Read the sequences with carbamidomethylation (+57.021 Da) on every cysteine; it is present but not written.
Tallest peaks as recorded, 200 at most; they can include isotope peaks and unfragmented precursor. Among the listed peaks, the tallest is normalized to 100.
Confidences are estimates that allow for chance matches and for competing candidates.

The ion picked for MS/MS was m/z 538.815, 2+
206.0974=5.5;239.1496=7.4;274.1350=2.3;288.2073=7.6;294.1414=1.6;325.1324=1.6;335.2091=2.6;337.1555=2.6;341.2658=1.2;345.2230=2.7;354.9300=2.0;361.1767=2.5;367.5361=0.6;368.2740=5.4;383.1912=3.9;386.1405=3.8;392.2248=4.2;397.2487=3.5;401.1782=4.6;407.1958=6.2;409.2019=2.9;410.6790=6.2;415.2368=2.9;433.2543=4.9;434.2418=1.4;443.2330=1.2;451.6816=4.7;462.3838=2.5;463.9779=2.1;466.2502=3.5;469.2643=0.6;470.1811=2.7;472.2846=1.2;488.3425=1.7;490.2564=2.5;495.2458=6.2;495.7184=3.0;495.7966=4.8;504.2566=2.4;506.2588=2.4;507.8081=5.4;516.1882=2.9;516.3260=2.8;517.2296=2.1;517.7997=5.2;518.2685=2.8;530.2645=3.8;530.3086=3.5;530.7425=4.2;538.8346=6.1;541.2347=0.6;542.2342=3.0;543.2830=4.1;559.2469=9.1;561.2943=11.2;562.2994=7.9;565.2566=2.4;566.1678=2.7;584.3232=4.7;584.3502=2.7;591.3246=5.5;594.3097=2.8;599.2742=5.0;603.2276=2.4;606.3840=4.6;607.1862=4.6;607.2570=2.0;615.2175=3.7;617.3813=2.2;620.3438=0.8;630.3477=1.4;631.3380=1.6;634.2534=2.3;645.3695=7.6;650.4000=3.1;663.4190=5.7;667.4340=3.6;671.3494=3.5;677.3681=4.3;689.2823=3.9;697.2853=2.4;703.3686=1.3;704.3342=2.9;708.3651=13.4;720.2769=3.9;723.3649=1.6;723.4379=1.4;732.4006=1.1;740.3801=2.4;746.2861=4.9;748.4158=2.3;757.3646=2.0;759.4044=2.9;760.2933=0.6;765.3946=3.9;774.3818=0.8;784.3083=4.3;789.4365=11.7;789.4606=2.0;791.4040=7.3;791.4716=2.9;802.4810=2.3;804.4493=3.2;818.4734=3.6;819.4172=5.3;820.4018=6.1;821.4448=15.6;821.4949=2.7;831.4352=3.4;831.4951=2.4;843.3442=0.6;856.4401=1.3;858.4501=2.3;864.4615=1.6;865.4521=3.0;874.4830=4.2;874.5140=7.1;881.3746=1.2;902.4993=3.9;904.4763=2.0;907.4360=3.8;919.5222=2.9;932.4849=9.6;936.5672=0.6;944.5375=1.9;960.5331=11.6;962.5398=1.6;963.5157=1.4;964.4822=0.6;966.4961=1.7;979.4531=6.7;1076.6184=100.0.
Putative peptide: VRIFESGLR (0.99)
Elemental formula: C48H81N15O13
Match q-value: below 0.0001
Protein match: Phenylalanine--tRNA ligase beta subunit (pheT, Q8XE32)
Position in protein: 567-575
Precursor neutral mass: 1075.615 Da
Stretches of unproven order: V1-R2
Interpreted peaks:
1076.6184,prec
821.4448,y7
708.3651,y6
789.4365,b7
960.5331,y8-NH3
561.2943,y5
562.2994,y5 isotope
645.3695,b5
288.2073,y2
239.1496,b2-NH3
874.5140,a8
543.2830,y5-H2O
902.4993,b8
530.3086,prec-NH3++
415.2368,y4-NH3
516.3260,b4
345.2230,y3
341.2658,a3
732.4006,b6

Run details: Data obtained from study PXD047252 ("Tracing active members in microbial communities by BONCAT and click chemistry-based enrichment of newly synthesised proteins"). The study's record names Saccharomyces cerevisiae and Escherichia coli str. K-12 substr. W3110. The sample: extract: newly synthesised protein eluate (amino acid-blocked streptavidin beads). Enzymatic digestion was performed using trypsin. For these measurements the instrument was Bruker Daltonics timsTOF series.